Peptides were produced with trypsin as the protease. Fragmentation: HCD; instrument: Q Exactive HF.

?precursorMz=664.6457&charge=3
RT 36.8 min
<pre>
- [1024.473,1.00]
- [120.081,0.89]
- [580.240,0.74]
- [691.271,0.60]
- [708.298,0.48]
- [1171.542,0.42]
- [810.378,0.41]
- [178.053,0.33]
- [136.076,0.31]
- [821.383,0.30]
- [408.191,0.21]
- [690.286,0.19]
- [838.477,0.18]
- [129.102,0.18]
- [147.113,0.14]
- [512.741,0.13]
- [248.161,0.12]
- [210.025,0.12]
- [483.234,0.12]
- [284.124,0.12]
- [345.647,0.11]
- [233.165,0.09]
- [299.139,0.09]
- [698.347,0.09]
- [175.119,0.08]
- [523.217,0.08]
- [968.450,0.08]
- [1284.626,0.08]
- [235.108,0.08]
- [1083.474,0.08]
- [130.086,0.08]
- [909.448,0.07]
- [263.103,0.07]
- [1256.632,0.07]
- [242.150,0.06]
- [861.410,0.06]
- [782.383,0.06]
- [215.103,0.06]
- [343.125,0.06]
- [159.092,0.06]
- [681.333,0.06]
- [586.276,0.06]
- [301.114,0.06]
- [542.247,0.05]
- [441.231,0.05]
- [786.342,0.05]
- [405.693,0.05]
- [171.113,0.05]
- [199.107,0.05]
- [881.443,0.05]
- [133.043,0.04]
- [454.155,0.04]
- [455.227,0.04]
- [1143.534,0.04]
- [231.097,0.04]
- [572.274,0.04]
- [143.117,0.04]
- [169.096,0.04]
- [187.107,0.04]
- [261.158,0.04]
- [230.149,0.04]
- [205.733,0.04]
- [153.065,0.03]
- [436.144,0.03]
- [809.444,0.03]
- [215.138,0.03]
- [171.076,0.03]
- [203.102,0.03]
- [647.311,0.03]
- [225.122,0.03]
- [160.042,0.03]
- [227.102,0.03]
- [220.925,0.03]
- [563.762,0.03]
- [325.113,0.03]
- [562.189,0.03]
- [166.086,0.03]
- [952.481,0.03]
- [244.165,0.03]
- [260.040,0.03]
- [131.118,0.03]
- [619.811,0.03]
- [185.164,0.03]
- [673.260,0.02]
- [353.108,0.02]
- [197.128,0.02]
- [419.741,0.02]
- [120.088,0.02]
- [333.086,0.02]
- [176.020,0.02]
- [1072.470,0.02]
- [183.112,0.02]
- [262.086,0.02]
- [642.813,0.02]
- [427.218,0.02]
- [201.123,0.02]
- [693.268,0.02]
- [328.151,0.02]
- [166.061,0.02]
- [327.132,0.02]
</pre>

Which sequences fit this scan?
YYRPTEVDFLQGDC(+57.02)TK
Conf.: very high, 99%
Other candidates: none

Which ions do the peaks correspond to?
b8 1024.473
imm(F) 120.081
y5 580.240
y6-17 691.271
y6 708.298
b9 1171.542
b6 810.378
imm(Y) 136.076
y7 821.383
y3 408.191
y6-18 690.286
y1-18 129.102
y1 147.113
b8^2+ 512.741
y2 248.161
b3 483.234
y6-18^2+ 345.647
internal FL-28 233.165
a2 299.139
y4 523.217
y8 968.450
b10 1284.626
internal DF-28 235.108
y9 1083.474
y1-17 130.086
b7 909.448
internal DF 263.103
a10 1256.632
internal LQ 242.150
a6 782.383
internal VD 215.103
b5 681.333
b9^2+ 586.276
internal QGD 301.114
y9^2+ 542.247
b6^2+ 405.693
internal PT-28 171.113
internal PT 199.107
imm(C(cam)) 133.043
b7^2+ 455.227
internal TE 231.097
internal VD-28 187.107
internal FL 261.158
y2-18 230.149
internal TE-28 203.102
internal GDC(+57.02) 333.086
internal C(+57.02)T 262.086
b10^2+ 642.813
internal PTEV 427.218
internal PTE 328.151
b2 327.132

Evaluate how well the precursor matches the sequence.
Theory gives m/z 664.6438; the error is then +2.9 ppm.

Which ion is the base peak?
The peak at m/z 1024.473 comes from b8, that is, the first 8 residues (YYRPTEVD), charge 1+.

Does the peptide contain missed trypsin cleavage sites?
Missed sites: 0.